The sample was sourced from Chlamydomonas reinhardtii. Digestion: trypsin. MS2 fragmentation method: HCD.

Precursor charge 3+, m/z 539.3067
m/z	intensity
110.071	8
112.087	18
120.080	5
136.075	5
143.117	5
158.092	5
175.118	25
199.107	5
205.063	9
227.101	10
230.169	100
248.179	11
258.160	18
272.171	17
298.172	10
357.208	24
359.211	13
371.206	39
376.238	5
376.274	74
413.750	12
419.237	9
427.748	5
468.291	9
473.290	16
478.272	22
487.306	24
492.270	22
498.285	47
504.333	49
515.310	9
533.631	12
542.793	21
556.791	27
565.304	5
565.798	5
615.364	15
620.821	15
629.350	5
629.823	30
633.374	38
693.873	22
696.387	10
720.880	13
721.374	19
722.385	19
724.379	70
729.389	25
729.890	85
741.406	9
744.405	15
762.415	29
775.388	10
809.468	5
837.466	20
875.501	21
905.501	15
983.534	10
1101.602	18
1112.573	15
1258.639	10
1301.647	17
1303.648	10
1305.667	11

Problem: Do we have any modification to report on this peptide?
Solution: Affirmative: a TMT 6/10/11-plex tag on the N-terminus and a TMT 6/10/11-plex tag on K9.

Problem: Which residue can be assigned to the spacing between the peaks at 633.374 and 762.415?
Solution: Gap: 129.041 | Match: glutamate (E) | Residue mass: 129.043

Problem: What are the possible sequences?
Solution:
1. (tmt)-ERPELEEQK(tmt) (99%)

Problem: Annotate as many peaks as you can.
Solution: 230.169 (tag ion), 376.274 (y1), 724.379 (b4-NH3), 504.333 (y2), 498.285 (b2-NH3), 371.206 (b4^2), 633.374 (y3), 762.415 (y4), 556.791 (b7^2), 487.306 (y2-NH3), 492.270 (b6^2), 875.501 (y5), 542.793 (y7-NH3^2), 837.466 (b5-NH3), 112.087 (imm. R-NH3), 1101.602 (y7), 258.160 (b2^2), 615.364 (y3-H2O), 744.405 (y4-H2O), 620.821 (b8^2), 1112.573 (b7), 359.211 (b1), 533.631 (precursor-NH3^3), 298.172 (b3-NH3^2), 227.101 (internal-PE), 983.534 (b6), 515.310 (b2), 419.237 (b5-NH3^2), 741.406 (b4), 629.350 (y8^2), 427.748 (b5^2), 199.107 (internal-PE-CO)

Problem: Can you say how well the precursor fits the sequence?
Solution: Calculation gives m/z 539.3067, hence an error of 0.0 ppm.